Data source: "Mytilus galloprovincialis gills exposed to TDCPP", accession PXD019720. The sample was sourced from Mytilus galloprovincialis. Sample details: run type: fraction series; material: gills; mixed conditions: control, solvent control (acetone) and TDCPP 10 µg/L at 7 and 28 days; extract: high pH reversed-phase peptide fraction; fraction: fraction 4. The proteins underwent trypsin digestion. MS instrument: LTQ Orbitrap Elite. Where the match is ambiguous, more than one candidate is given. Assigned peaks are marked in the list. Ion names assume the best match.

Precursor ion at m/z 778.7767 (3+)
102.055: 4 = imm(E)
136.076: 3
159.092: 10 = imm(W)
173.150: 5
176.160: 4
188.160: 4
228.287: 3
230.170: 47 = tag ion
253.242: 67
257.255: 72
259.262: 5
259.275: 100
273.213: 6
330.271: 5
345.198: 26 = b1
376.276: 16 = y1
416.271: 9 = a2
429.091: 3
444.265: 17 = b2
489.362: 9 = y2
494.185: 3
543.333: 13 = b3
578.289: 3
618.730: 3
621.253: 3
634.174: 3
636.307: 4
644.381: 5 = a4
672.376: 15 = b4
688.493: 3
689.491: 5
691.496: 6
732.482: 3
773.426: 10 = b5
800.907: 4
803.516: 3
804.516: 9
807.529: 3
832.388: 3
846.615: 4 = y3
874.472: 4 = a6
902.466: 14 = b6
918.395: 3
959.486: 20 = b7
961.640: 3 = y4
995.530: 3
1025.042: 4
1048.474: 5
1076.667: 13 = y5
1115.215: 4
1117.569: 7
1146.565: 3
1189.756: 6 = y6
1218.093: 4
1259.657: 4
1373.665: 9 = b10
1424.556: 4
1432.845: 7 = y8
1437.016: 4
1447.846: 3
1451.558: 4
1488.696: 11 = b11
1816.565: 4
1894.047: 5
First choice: [TMT6plex]-DVVETEGWIDDK[TMT6plex]LK[TMT6plex] 99%
Calculated mass: 2333.3087 Da
Precursor mass error: -0.2 ppm
Explained intensity: 41%
Cleavages seen: 13 of 13
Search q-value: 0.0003
Order not fixed by the main ion series: none